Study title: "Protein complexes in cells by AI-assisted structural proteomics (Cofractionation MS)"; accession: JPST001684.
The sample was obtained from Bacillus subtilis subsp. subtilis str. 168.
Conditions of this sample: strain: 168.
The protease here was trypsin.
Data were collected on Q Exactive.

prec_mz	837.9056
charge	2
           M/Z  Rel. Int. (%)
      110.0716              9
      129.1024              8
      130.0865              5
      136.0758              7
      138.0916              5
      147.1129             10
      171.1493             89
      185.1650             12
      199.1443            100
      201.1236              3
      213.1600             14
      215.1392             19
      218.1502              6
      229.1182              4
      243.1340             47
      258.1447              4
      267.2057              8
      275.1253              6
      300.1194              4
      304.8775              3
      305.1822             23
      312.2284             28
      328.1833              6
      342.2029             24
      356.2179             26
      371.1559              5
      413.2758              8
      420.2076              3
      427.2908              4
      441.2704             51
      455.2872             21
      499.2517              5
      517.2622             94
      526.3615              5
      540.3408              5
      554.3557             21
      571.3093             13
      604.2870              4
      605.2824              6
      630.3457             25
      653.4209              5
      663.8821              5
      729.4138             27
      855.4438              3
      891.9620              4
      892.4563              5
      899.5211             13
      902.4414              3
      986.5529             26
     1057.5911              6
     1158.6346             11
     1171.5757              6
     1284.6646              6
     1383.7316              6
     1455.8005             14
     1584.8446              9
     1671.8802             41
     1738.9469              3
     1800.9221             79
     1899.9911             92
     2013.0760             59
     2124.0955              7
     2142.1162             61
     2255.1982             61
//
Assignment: none found
Neutral mass: 1673.797 Da